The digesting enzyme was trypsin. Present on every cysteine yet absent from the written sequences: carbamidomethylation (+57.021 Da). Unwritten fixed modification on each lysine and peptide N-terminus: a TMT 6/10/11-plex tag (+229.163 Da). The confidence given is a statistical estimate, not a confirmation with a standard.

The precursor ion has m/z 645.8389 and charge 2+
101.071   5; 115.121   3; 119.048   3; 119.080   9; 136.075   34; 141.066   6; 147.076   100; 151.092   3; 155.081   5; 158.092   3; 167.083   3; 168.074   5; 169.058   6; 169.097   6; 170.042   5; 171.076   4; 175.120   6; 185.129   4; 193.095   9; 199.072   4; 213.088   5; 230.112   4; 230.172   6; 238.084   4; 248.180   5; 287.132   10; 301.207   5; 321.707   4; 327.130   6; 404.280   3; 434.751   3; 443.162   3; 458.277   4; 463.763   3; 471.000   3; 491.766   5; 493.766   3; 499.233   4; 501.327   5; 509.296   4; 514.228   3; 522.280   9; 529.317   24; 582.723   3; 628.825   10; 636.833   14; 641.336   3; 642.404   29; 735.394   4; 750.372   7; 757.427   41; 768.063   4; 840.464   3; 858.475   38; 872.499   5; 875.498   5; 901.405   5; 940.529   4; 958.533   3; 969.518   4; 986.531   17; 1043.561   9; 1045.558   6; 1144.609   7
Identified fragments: y1 (147.08), b2 (458.28), b3 (529.32), b4 (642.40), b5 (757.43), b6 (858.48), b7 (986.53), b8 (1043.56), b9 (1144.61), y2-H2O (230.11), y3-H2O (287.13), b6-H2O (840.46), a7 (958.53), precursor-H2O^2+ (636.83), internal LA (185.13), imm Q (101.07)
Hits:
- DLALDTQGTQ - 0.99
Chemical formula: C51[13C]4H92N13[15N]O21; Monoisotopic mass: 1289.6666 Da; Error: -2.6 ppm; Intensity explained: 55%; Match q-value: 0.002; From protein: Ysc84 domain-containing protein (HaLaN_18483, A0A699ZH05); Neutral mass: 1289.663 Da; Cleavage: one end was not made by the enzyme